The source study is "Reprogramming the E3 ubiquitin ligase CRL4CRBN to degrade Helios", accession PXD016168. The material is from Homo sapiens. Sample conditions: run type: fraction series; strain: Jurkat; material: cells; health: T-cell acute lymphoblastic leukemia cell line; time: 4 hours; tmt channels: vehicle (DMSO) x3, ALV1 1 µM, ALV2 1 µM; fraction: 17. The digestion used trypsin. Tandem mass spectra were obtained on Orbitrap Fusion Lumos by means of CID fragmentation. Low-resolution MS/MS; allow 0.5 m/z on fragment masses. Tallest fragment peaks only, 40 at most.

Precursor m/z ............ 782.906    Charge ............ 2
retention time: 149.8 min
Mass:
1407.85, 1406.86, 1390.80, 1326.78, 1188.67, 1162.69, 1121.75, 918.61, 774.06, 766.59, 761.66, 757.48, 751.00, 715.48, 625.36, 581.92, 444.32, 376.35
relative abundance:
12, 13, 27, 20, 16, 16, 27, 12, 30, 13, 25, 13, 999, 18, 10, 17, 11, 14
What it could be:
#1 [TMT6plex]-M[Oxidation]YYFGIAALDR: 0.90
Mods: a TMT 6/10/11-plex tag on the N-terminus and oxidation on M1
Intensity explained: 6%
Bonds covered: 2 of 10
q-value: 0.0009
From protein: CCR4-NOT transcription complex subunit 1 (CNOT1, A5YKK6)
Protein positions: 950-960
Measured neutral mass: 1563.797 Da
Annotation: 774.06: p-H2O++, 1390.80: b10+, 1162.69: b8+